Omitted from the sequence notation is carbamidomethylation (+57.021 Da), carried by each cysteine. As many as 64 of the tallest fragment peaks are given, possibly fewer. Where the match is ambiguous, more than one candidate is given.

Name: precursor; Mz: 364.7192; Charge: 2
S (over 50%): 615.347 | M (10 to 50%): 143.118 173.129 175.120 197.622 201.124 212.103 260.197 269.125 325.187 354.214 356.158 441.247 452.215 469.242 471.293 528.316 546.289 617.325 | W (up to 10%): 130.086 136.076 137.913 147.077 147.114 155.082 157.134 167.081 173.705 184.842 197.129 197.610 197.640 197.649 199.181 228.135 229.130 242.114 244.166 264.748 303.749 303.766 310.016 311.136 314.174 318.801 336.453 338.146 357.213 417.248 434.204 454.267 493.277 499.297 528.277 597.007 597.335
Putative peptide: LSGPNLK
Match confidence: 0.99
Next best: n/a
Calculated monoisotopic mass: 727.4228 Da; Share of listed intensity explained: 61%; Bond coverage: 5 of 6; Precursor neutral mass: 727.424 Da
Matched peaks:
130.086	y(1)-NH3
147.114	y(1)
155.082	internal GP
173.129	a(2)
201.124	b(2)
212.103	internal PN
228.135	internal NL
242.114	internal SGP
260.197	y(2)
269.125	internal GPN
325.187	internal PNL
356.158	internal SGPN
357.213	y(3)-NH3
441.247	a(5)
452.215	b(5)-NH3
454.267	y(4)-NH3
469.242	b(5)
471.293	y(4)
528.316	y(5)
597.335	y(6)-H2O
615.347	y(6)

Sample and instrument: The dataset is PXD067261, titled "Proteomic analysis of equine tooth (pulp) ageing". Taxon: Equus caballus. Experimental condition: material: dental pulp of cheek tooth; extract: guanidine hydrochloride extract. Enzyme used for proteolysis: trypsin. The measurements were made on Q Exactive HF.